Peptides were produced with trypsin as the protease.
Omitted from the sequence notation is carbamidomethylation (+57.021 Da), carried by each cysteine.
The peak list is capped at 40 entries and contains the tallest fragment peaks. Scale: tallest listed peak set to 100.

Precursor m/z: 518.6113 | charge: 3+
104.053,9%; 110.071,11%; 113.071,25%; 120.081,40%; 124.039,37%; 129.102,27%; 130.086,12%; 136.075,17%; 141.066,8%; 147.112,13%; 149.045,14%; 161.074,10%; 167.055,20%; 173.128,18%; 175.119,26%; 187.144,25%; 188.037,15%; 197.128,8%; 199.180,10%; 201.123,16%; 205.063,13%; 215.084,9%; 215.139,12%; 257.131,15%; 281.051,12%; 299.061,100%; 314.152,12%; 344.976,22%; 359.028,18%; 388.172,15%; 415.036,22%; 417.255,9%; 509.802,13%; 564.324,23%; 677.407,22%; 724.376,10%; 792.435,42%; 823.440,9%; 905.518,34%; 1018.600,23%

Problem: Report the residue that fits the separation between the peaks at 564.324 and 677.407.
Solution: A difference of 113.083 is observed; it matches leucine or isoleucine (L/I), residue mass 113.084.

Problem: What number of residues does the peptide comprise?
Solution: Its length is 13 residues.

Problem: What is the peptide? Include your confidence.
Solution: GM(ox)MTVLLDIFNKR (prob. 98%)

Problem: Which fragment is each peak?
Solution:
| m/z | ion |
|---|---|
| 104.053 | immonium M |
| 120.081 | immonium F |
| 141.066 | b2-64 |
| 175.119 | y1 |
| 205.063 | b2 |
| 417.255 | y3 |
| 509.802 | y8(2+) |
| 564.324 | y4 |
| 677.407 | y5 |
| 792.435 | y6 |
| 905.518 | y7 |
| 1018.600 | y8 |

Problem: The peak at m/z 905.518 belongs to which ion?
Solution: That's y7 at m/z 905.518, in other words the last 7 residues (LDIFNKR), charge 1+.

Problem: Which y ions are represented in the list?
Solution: y1, y3, y4, y5, y6, y7 and y8.